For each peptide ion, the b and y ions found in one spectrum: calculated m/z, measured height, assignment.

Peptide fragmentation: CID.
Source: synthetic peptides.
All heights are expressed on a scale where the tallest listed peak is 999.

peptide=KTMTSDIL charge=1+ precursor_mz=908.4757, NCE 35
361.190 10 b3
462.238 20 b4
548.293 90 y5
549.270 50 b5
664.297 430 b6
679.333 20 y6
777.381 999 b7
780.381 30 y7

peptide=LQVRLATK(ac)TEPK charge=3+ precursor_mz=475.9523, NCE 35
242.150 120 b2
244.166 110 y2
341.218 50 b3
373.208 30 y3
527.324 30 b9²⁺
543.319 90 y9²⁺
591.846 30 b10²⁺
592.854 999 y10²⁺
644.361 20 y5
656.883 180 y11²⁺
681.441 20 b6
745.409 50 y6

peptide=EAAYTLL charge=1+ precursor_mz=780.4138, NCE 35
245.186 20 y2
272.124 20 b3
346.234 30 y3
435.187 60 b4
509.297 80 y4
536.235 180 b5
580.334 60 y5
649.319 999 b6
651.371 10 y6

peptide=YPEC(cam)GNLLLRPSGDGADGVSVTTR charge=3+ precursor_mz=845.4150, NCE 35
261.123 31 b2
377.214 31 y3
390.166 77 b3
476.283 31 y4
550.197 46 b4
563.315 200 y5
607.218 31 b5
608.811 231 b10²⁺
657.337 15 b11²⁺
659.815 138 y14²⁺
662.383 31 y6
700.853 31 b12²⁺
719.405 753 y7
721.261 77 b6
729.364 46 b13²⁺
737.866 384 y15²⁺
786.877 461 b14²⁺
794.408 538 y16²⁺
815.388 46 b15²⁺
834.345 215 b7
850.907 154 b16²⁺
905.469 31 y9
907.492 277 y18²⁺
908.420 446 b17²⁺
947.429 46 b8
962.490 615 y10
964.513 215 y19²⁺
986.465 31 b19²⁺
993.024 692 y20²⁺
1060.513 77 b9
1073.039 999 y21²⁺
1077.517 15 y11
1130.039 92 b22²⁺
1134.539 46 y12
1137.561 892 y22²⁺
1186.087 138 y23²⁺
1216.614 92 b10
1221.571 15 y13
1313.667 31 b11
1318.623 246 y14